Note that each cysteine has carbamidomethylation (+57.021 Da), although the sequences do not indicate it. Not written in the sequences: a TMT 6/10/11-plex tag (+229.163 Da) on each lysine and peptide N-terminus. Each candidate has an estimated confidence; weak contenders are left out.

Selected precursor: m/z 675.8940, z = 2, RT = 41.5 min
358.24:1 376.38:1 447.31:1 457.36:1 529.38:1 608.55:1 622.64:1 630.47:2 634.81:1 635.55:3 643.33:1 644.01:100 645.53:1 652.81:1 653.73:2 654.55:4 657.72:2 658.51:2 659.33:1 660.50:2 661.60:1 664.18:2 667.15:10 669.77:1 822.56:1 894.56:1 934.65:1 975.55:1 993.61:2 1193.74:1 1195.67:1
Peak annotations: parent-H2O++ (667.15)
Call: QVSNM(+15.99)VAK 90%
PTMs: oxidation on M5
Molecular formula: C52[13C]8H105N13[15N]2O17S
Mass error: -0.6 ppm
Share of listed intensity explained: 6%
Protein: DNA-dependent protein kinase catalytic subunit (PRKDC, P78527)
Species: Homo sapiens
Residues the ladder does not order: Q1-K8

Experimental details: The sample under study is from Homo sapiens. Digestion of the proteins employed trypsin. Instrument: Orbitrap Fusion Lumos; fragmentation: CID. Fragments were measured at unit resolution, so match them within 0.5 m/z.